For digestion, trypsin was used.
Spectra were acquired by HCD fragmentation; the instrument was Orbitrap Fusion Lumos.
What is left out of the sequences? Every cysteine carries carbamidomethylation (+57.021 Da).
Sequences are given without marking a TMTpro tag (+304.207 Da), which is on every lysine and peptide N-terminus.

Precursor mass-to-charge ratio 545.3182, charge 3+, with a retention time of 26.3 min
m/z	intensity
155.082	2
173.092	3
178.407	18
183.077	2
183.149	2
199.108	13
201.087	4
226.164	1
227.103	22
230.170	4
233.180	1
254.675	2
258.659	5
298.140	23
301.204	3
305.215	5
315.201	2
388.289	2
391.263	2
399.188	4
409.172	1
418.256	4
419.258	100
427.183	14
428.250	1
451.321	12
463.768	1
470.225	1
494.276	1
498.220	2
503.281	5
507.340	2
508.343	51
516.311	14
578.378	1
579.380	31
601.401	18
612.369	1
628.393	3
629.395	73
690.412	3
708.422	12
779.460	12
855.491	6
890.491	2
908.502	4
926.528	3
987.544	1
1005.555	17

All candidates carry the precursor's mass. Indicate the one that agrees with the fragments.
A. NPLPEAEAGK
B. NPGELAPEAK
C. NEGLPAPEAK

The answer is A.

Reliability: 99%
Identified fragments:
- int. EA-28, 173.092
- int. EA-18, 183.077
- int. PE-28, 199.108
- int. EA, 201.087
- y1(2+), 226.164
- int. PE, 227.103
- y2(2+), 254.675
- int. PEA, 298.140
- cleaved tag, 305.215
- a1, 391.263
- b1, 419.258
- int. PEAE, 427.183
- y1, 451.321
- y7-18(2+), 494.276
- int. PEAEA, 498.220
- y7(2+), 503.281
- y2, 508.343
- b2, 516.311
- y3, 579.380
- a3, 601.401
- b3-17, 612.369
- b3, 629.395
- y4-18, 690.412
- y4, 708.422
- y5, 779.460
- b5, 855.491
- y6-18, 890.491
- y6, 908.502
- b6, 926.528
- y7-18, 987.544
- y7, 1005.555